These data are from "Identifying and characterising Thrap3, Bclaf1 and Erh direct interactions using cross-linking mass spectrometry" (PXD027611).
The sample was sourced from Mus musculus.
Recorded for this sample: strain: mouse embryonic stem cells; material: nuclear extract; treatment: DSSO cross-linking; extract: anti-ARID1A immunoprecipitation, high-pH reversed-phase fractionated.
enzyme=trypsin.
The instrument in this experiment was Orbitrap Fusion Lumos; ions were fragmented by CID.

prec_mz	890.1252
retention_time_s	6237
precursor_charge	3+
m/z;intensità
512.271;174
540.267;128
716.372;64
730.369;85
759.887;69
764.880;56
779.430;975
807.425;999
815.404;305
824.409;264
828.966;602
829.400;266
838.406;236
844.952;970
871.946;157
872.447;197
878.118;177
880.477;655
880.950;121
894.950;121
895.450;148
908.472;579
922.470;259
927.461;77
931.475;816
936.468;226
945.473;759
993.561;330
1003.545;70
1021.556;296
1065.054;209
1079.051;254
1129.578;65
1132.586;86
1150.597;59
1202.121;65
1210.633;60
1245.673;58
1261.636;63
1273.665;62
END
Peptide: TFTVTEKPEVIDASELT[+27.9949]PAVTTYK (0.30); else none of these (0.70)
Observed mass: 2667.354 Da
Matched peaks:
* 512.271 = y4
* 716.372 = b13^2+
* 759.887 = b14^2+
* 779.430 = y7
* 807.425 = b7
* 815.404 = b15-18^2+
* 824.409 = b15^2+
* 871.946 = b16-18^2+
* 872.447 = b16-18^2+ isotope
* 880.950 = b16^2+
* 908.472 = y8
* 922.470 = y17-18^2+
* 931.475 = y17^2+
* 936.468 = b17-18^2+
* 945.473 = b17^2+
* 1003.545 = y9-18
* 1021.556 = y9
* 1079.051 = b20^2+
* 1129.578 = b21^2+
* 1132.586 = b10
* 1150.597 = y10
* 1202.121 = y22-17^2+
* 1210.633 = y22^2+
* 1245.673 = b11
* 1261.636 = b23^2+